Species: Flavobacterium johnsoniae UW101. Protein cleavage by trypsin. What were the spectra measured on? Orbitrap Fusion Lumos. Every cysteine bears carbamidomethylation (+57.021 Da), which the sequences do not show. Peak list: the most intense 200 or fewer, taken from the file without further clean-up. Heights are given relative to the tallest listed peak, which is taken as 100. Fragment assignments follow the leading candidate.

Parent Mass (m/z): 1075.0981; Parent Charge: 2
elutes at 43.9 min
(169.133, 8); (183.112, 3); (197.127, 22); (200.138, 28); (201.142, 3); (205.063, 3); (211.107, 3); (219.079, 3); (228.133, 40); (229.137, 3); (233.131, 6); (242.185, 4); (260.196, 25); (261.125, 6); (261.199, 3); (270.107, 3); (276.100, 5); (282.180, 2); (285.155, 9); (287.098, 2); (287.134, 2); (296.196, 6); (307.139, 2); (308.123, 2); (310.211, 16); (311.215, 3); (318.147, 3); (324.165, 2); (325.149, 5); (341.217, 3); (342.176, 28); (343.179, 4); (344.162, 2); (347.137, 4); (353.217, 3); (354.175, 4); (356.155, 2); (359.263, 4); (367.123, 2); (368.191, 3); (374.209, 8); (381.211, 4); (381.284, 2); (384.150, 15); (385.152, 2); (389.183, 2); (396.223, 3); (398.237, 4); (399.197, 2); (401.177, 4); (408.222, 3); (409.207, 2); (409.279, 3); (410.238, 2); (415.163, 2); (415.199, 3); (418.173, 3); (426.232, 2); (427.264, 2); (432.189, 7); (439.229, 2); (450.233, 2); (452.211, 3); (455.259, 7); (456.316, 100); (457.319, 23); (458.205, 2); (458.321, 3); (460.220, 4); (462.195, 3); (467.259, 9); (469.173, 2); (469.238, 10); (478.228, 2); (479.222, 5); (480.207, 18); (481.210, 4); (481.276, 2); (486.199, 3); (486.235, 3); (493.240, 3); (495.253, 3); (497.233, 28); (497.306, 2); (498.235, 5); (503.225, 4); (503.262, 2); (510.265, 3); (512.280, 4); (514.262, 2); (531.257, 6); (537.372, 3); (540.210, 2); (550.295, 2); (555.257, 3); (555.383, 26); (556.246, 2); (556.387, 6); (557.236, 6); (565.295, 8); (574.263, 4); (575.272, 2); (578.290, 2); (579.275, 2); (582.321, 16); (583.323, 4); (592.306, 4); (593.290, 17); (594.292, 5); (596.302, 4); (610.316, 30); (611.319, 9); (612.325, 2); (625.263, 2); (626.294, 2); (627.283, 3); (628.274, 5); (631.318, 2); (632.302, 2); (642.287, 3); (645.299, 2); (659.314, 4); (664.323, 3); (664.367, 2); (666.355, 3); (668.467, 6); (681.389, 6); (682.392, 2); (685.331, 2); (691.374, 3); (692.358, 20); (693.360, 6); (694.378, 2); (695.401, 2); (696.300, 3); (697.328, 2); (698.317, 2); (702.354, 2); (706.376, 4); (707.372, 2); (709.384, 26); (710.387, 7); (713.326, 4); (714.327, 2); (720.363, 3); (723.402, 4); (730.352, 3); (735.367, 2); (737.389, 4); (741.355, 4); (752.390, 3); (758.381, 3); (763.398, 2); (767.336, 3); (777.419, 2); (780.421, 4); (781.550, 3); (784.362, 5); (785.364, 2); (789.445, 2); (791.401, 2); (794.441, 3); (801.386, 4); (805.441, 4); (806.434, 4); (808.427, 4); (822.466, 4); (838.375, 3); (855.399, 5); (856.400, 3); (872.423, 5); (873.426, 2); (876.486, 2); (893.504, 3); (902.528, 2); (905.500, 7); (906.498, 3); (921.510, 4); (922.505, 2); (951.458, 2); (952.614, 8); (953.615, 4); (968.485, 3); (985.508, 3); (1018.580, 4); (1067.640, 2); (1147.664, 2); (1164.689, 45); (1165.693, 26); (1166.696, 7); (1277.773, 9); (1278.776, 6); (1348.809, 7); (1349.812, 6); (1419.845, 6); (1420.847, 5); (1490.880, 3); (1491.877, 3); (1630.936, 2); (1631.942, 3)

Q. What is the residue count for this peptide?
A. The peptide has 21 residues.

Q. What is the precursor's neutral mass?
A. It comes to 2148.182 Da, via (m/z − 1.00728) × 2.

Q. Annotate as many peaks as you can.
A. VP-CO internal 169.13; VP internal 197.13; a2+ 200.14; a2+ 13C 201.14; GM[+15.9949] internal 205.06; b2-NH3+ 211.11; M[+15.9949]A internal 219.08; b2+ 228.13; b2+ 13C 229.14; y2-H2O+ 242.19; y2+ 260.20; y2+ 13C 261.20; PN[+0.9840]G internal 270.11; GM[+15.9949]A internal 276.10; ALP internal 282.18; NLG internal 285.16; N[+0.9840]GN internal 287.10; VPV internal 296.20; IVP internal 310.21; IVP internal 13C 311.22; LGM[+15.9949] internal 318.15; b3-H2O+ 324.17; b3-NH3+ 325.15; INL internal 341.22; b3+ 342.18; b3+ 13C 343.18; GM[+15.9949]AA internal 347.14; AALP internal 353.22; y3+ 359.26; PN[+0.9840]GN internal 384.15; PN[+0.9840]GN internal 13C 385.15; LGM[+15.9949]A internal 389.18; INLG internal 398.24; IVPV internal 409.28; a4+ 427.26; NLGM[+15.9949] internal 432.19; b4+ 455.26; y4+ 456.32; y4+ 13C 457.32; y4+ 13C2 458.32; b5-NH3+ 495.25; PN[+0.9840]GNL internal 497.23; PN[+0.9840]GNL internal 13C 498.24; b5+ 512.28; y5+ 555.38; y5+ 13C 556.39; PN[+0.9840]GNLI internal 610.32; PN[+0.9840]GNLI internal 13C 611.32; PN[+0.9840]GNLI internal 13C2 612.33; a6+ 631.32; b6-NH3+ 642.29; b6+ 659.31; b7-CH4SO+ 666.36; y6+ 668.47; a7+ 702.35; b7-NH3+ 713.33; b7-NH3+ 13C 714.33; b7+ 730.35; b8-CH4SO+ 737.39; y7+ 781.55; b8-NH3+ 784.36; b8-NH3+ 13C 785.36; b8+ 801.39; b9-CH4SO+ 808.43; b9-NH3+ 855.40; b9-NH3+ 13C 856.40; b9+ 872.42; b9+ 13C 873.43; b10-CH4SO+ 921.51; y9+ 952.61; y9+ 13C 953.62; b10-NH3+ 968.49; b10+ 985.51; y10+ 1067.64; y11-NH3+ 1147.66; y11+ 1164.69; y11+ 13C 1165.69; y11+ 13C2 1166.70; y12+ 1277.77; y12+ 13C 1278.78; y13+ 1348.81; y13+ 13C 1349.81; y14+ 1419.85; y14+ 13C 1420.85; y15+ 1490.88; y15+ 13C 1491.88; y17-CH4SO+ 1630.94; y17-CH4SO+ 13C 1631.94

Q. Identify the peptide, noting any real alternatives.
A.
#1 NINLGM[+15.9949]AAALPN[+0.9840]GNLIVPVIK (98%)

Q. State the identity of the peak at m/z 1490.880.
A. The peak at m/z 1490.880 comes from y15+, that is, the last 15 residues (AAALPNGNLIVPVIK), charge 1+.

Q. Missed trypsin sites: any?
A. Zero.

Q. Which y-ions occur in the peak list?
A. y2, y3, y4, y5, y6, y7, y9, y10, y11, y12, y13, y14 and y15.

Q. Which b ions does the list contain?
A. b2, b3, b4, b5, b6, b7, b8, b9 and b10.